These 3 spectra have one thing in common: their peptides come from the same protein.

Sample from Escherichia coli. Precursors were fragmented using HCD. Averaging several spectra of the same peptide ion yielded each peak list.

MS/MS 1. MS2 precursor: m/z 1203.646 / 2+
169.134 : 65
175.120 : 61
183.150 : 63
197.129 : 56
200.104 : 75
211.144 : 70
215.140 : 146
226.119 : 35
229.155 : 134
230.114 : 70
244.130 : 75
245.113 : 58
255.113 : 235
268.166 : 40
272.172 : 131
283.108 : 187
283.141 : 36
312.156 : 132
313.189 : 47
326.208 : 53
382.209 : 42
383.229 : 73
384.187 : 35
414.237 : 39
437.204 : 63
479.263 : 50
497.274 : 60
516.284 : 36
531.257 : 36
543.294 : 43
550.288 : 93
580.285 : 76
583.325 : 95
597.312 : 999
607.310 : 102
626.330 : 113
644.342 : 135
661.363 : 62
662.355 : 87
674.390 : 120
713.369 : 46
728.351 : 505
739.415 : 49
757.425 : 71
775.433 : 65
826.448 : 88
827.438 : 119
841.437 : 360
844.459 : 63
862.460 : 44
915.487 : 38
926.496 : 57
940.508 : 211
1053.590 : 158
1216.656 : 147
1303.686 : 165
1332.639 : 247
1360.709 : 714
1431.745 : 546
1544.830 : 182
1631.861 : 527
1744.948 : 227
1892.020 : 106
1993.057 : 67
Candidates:
#1 GAALTTFISLAGSYLVLMPNNPR [0.99]
Labelled peaks:
175.120,y1
197.129,LT-18 internal
200.104,b3
215.140,LT internal
272.172,y2
313.189,b4
414.237,b5
497.274,b6-18
580.285,y5-17
597.312,y5
644.342,b7-18
662.355,b7
728.351,y6
757.425,b8-18
775.433,b8
841.437,y7
844.459,b9-18
940.508,y8
1053.590,y9
1216.656,y10
1303.686,y11
1360.709,y12
1431.745,y13
1544.830,y14
1631.861,y15
1744.948,y16
1892.020,y17
1993.057,y18

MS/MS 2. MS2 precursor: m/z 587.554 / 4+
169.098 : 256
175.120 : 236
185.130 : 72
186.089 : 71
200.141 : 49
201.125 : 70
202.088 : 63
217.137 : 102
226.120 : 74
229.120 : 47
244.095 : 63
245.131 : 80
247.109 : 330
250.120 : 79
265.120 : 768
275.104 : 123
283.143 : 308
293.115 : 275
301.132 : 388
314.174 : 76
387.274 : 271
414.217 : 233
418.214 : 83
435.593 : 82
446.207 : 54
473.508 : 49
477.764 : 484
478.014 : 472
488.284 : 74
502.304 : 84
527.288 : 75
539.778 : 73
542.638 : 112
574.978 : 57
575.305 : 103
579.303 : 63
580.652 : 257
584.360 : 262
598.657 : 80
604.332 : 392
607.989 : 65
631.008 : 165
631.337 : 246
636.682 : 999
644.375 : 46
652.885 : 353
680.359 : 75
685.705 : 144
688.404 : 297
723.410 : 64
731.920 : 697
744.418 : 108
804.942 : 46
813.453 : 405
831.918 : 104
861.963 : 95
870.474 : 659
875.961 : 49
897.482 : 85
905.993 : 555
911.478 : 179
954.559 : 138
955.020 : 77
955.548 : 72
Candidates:
#1 EYFPANYSAHGRPNIKDVLR [0.99]
Labelled peaks:
169.098,PA internal
175.120,y1
186.089,AN internal
217.137,FP-28 internal
245.131,FP internal
265.120,a2
275.104,b2-18
283.143,PAN internal
293.115,b2
387.274,y3
435.593,y11(3+)
446.207,PANY internal
477.764,y17(4+)
478.014,y17(4+)+i
488.284,y13(3+)
502.304,y4
542.638,y14(3+)
580.652,y15(3+)
584.360,y10(2+)
604.332,y16(3+)
636.682,y17(3+)
644.375,y11-17(2+)
652.885,y11(2+)
685.705,y18(3+)
688.404,y12(2+)
723.410,y13-17(2+)
731.920,y13(2+)
804.942,y14-17(2+)
813.453,y14(2+)
861.963,y15-17(2+)
870.474,y15(2+)
897.482,y16-17(2+)
905.993,y16(2+)

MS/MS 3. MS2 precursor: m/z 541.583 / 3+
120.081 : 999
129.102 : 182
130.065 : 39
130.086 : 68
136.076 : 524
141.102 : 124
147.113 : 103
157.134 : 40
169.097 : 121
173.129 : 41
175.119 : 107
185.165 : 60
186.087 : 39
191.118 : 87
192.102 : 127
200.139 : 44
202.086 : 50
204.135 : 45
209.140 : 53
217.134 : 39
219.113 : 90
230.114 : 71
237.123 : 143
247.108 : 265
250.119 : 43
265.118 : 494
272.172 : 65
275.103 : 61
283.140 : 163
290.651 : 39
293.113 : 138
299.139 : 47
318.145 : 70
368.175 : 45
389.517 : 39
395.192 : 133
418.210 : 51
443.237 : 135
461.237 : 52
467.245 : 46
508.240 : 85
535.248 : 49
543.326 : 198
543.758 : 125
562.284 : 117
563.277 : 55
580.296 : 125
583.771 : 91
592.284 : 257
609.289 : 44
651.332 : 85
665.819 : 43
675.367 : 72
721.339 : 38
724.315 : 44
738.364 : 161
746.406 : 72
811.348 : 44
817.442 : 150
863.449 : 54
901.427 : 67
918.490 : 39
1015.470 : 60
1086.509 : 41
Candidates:
#1 EYFPANYSAHGRPN [0.99]
Labelled peaks:
120.081,imm. F
136.076,imm. Y
141.102,PA-28 internal
169.097,PA internal
186.087,AN internal
230.114,y2
265.118,a2
275.103,b2-18
283.140,PAN internal
290.651,y5(2+)
293.113,b2
395.192,y11(3+)
443.237,y4
508.240,y9(2+)
535.248,y10-17(2+)
543.758,y10(2+)
580.296,y5
583.771,y11-17(2+)
592.284,y11(2+)
651.332,y6
665.819,y12(2+)
721.339,y7-17
738.364,y7
901.427,y8
1015.470,y9
1086.509,y10

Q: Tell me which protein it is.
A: Ribonuclease E (rne, P21513).

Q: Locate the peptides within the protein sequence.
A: EYFPANYSAHGRPN (76-89), EYFPANYSAHGRPNIKDVLR (76-95), GAALTTFISLAGSYLVLMPNNPR (113-135).

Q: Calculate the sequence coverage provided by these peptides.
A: 43 of the 1061 residues, or 4%.